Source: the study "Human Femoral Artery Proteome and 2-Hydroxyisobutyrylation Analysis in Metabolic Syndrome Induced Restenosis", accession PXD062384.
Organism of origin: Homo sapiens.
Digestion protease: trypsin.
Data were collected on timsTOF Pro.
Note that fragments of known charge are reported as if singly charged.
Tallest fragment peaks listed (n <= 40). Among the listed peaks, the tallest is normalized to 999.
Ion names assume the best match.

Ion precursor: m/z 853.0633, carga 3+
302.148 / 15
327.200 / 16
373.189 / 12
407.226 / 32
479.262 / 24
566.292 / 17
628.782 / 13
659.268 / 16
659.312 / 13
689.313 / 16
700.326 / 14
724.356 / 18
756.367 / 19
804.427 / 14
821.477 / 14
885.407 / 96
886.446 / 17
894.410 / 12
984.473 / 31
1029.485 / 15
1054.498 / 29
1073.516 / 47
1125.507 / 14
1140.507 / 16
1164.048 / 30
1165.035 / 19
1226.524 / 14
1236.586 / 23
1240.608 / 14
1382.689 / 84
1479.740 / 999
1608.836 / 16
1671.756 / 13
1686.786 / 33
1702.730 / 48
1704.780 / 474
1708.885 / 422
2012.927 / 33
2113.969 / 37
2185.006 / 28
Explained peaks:
* 885.407 = y8
* 1382.689 = y14
* 2113.969 = y20
* 2012.927 = y19
* 984.473 = y9
* 1164.048 = y23 2+
* 2185.006 = y21
* 756.367 = y15 2+
* 886.446 = b9
* 302.148 = b3
* 1240.608 = y12
* 700.326 = y6
* 1671.756 = y16
* 659.312 = b7
* 373.189 = b4
Candidate: MVAAATNNLC[Carbamidomethyl]EAANAAVQGHASQ[Deamidated]EK (low); alternatively MVAAATNNLC[Carbamidomethyl]EAANAAVQ[Deamidated]GHASQEK (low)
The doubt is over which residue is modified.
Taxon: Homo sapiens; Observed mass: 2556.168 Da